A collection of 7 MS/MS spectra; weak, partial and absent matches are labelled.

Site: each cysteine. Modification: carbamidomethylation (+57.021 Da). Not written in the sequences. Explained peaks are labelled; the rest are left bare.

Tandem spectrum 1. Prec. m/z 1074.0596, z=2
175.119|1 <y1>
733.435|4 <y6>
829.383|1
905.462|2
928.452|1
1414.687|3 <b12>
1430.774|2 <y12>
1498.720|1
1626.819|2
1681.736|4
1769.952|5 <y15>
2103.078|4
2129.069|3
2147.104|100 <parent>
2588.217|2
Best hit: TFEPIEPVRETDIQGFLR
Confidence: low

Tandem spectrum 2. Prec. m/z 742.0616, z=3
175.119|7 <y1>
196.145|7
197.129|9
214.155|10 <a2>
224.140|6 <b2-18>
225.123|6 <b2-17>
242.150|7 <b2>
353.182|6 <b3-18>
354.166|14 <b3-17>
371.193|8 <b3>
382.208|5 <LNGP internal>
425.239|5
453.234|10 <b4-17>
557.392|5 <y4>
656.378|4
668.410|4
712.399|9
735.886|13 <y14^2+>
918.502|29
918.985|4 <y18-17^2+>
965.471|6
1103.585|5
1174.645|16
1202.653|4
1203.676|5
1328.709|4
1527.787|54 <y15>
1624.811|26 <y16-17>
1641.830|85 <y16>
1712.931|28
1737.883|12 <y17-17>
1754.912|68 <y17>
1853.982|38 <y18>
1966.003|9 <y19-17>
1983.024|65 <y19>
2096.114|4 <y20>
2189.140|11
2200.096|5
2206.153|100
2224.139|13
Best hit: QLEVLNGPAQSGSPSSDLLRR
Confidence: fairly high
PTMs: none; Precursor mass error: +1.0 ppm; Explained intensity: 64%; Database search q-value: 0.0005; From protein: Alpha-mannosidase (NEMVEDRAFT_v1g244860, A7SFA1); Taxon: Nematostella vectensis

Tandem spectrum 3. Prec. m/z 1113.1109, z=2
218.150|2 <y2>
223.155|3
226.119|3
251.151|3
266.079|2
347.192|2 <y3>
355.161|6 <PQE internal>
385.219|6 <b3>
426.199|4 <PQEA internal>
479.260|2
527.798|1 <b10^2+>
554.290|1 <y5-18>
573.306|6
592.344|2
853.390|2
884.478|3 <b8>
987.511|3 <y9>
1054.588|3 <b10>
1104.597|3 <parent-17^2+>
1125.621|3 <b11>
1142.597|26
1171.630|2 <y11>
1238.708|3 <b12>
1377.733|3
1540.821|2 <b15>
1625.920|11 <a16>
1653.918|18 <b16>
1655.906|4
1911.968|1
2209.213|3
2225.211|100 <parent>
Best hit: RLDGSIIEAVAITNSIPQEAK
Confidence: fairly high
PTMs: none; Precursor mass error: +0.4 ppm; Explained intensity: 74%; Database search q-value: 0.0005; From protein: ribose-phosphate diphosphokinase (NEMVEDRAFT_v1g180130, A7RNC7); Taxon: Nematostella vectensis

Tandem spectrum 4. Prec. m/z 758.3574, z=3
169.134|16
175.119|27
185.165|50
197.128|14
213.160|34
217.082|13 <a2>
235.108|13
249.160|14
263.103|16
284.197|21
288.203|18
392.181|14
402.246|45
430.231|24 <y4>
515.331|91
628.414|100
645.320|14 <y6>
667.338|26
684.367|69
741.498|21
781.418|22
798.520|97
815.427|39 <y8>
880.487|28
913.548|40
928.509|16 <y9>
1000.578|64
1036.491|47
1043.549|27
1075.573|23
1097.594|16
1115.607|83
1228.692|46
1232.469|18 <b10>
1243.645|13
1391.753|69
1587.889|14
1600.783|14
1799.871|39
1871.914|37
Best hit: DEGWLAEHM[Oxidation]M[Oxidation]ILGLTNPEGK
Confidence: medium

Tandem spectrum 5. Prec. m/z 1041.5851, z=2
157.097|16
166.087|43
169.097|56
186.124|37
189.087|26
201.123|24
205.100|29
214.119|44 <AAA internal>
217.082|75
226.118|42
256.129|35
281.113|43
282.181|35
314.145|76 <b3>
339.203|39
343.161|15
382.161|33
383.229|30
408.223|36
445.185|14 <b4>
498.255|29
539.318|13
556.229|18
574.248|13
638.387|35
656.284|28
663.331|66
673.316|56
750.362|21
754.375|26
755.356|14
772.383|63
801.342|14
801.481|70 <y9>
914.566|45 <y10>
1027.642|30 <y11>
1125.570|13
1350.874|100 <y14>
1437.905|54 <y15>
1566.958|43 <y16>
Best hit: NAQMAESPLLLIGGAAATLLK
Confidence: fairly high
PTMs: none; Precursor mass error: +0.1 ppm; Explained intensity: 32%; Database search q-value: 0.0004; From protein: 2-hydroxyacyl-CoA lyase 2 (NEMVEDRAFT_v1g131401, A7STP8); Taxon: Nematostella vectensis

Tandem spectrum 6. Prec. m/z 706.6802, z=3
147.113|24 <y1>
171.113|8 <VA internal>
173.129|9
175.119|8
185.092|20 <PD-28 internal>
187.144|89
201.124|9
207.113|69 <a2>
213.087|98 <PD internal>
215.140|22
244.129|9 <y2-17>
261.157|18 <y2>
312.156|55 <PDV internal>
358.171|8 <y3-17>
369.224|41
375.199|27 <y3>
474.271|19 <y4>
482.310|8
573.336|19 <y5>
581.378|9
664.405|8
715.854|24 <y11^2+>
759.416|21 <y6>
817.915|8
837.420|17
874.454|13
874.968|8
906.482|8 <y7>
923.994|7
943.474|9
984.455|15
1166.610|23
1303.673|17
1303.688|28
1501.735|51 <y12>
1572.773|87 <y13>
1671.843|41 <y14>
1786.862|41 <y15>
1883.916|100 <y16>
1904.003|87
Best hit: AYPDVAALCNHFWVVNNK
Confidence: high
PTMs: only the fixed ones; Precursor mass error: +1.6 ppm; Explained intensity: 63%; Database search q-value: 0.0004; From protein: Tripeptidyl-peptidase 1 (NEMVEDRAFT_v1g242624, A7S3J9); Taxon: Nematostella vectensis

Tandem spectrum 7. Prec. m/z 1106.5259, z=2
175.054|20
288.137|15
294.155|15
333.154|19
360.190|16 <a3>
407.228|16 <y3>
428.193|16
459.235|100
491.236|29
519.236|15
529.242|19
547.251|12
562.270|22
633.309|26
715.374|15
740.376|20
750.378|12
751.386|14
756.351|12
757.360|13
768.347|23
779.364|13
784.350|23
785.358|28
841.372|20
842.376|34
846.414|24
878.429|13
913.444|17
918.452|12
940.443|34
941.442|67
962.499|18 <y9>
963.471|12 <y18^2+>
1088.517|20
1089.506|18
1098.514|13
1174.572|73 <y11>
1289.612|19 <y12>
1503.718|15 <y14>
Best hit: [Acetyl]-MITGTYTIDPDGSGPEKPYK
Confidence: fairly high
PTMs: acetylation on the N-terminus; Precursor mass error: -1.5 ppm; Explained intensity: 18%; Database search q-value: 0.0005

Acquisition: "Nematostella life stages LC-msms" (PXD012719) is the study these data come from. Origin (species): Nematostella vectensis. Proteolysis was carried out with trypsin. The mass spectrometer used for acquisition was Q Exactive. Charge deconvolution was applied to those fragments whose charge was readable.